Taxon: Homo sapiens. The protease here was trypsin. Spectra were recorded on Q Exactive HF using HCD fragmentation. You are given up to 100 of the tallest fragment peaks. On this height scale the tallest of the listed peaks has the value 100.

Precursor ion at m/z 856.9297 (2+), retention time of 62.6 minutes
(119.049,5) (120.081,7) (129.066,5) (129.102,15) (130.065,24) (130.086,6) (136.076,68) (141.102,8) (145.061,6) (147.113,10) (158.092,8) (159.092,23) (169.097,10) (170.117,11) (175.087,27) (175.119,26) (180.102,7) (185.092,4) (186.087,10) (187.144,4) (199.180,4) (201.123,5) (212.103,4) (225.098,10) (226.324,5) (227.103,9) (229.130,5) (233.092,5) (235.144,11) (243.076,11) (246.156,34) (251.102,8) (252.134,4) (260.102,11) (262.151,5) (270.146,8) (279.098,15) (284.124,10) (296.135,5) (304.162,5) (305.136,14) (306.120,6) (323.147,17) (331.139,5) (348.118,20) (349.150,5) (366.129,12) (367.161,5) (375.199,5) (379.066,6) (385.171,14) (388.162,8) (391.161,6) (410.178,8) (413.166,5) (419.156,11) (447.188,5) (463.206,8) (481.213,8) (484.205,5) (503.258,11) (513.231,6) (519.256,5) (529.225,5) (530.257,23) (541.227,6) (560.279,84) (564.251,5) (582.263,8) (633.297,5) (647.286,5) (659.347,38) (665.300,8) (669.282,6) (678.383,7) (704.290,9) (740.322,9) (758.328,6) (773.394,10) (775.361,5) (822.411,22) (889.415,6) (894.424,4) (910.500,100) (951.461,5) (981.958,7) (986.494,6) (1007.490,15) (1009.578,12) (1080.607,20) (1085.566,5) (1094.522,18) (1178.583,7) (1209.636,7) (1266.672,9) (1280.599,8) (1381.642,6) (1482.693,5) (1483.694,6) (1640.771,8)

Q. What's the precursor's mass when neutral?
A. Subtract 1.00728 from the m/z and multiply the result by 2: 1711.845 Da.

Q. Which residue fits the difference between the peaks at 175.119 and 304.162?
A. Observed difference: 129.043. Matching residue: glutamate (E). Residue mass: 129.043.

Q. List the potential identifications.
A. YGPEGEAVPVAIPEER - 0.99

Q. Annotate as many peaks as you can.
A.
- 910.500: y8
- 136.076: immonium Y
- 175.119: y1
- 530.257: y4
- 1080.607: y10
- 284.124: int(GPE)
- 1266.672: y12
- 704.290: b7
- 158.092: y1-NH3
- 513.231: y4-NH3
- 304.162: y2
- 447.188: b4
- 484.205: int(PEGEA)
- 413.166: int(PEGE)

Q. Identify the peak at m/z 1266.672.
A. The m/z 1266.672 peak is y12, meaning the last 12 residues (GEAVPVAIPEER), charge 1+.

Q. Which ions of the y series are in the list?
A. y1, y2, y4, y8, y10 and y12.

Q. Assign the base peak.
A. The ion y8 gives the peak at m/z 910.500; it corresponds to the last 8 residues (PVAIPEER), charge 1+.

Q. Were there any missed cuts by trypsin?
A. No missed cleavages.